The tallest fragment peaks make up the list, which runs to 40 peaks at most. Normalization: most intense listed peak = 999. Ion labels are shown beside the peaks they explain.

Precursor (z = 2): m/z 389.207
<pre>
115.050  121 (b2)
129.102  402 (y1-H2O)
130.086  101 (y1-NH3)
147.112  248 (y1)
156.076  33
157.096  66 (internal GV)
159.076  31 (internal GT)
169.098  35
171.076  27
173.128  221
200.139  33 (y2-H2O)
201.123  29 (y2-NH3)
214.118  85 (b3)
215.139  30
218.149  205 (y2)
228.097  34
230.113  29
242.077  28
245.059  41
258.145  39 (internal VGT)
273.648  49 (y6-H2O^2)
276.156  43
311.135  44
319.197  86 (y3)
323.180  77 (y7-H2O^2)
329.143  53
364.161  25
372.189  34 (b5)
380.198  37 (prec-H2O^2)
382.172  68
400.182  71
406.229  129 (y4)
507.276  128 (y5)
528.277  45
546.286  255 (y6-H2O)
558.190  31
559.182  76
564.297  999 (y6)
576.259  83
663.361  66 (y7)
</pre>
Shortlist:
- GGVGTSTAK - firm
Modifications: none; Calculated mass: 776.4028 Da; Bonds covered: 7 of 8; Neutral mass: 776.399 Da

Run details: The digesting enzyme was trypsin. These are HCD spectra acquired on Orbitrap Exploris 480.